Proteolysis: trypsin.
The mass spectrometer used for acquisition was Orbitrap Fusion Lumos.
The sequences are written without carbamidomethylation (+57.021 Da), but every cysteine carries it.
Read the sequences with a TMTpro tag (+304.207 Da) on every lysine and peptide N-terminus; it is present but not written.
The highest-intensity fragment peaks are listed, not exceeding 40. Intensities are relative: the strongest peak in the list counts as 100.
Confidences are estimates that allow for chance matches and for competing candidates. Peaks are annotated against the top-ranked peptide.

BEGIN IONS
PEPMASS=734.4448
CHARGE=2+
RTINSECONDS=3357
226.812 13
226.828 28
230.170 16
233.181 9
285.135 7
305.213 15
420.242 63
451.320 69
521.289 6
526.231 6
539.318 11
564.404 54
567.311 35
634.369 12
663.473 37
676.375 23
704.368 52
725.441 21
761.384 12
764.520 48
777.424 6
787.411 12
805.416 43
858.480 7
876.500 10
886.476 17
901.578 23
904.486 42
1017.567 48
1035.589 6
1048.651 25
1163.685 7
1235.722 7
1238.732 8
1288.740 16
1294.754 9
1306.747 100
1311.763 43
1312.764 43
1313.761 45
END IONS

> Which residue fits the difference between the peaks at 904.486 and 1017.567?
The two peaks differ by 113.081; this matches leucine or isoleucine (L/I), residue mass 113.084.

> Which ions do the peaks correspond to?
int(FH) 285.135
cleaved tag 305.213
b1+ 420.242
y1+ 451.320
a2+ 539.318
y2+ 564.404
b2+ 567.311
y3+ 663.473
a3+ 676.375
b3+ 704.368
parent-H2O++ 725.441
y4+ 764.520
a4+ 777.424
b4-H2O+ 787.411
b4+ 805.416
b5-H2O+ 886.476
y5+ 901.578
b5+ 904.486
b6+ 1017.567
y6+ 1048.651

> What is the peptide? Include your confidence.
DFHTVIK
Probability: 0.99

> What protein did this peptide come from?
Probable transaldolase (tal, Q6MRM6), residues 38 to 44.

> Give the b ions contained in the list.
b1, b2, b3, b4, b5 and b6.

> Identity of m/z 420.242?
The signal at m/z 420.242 is annotated b1+: the first residue (D), charge 1+.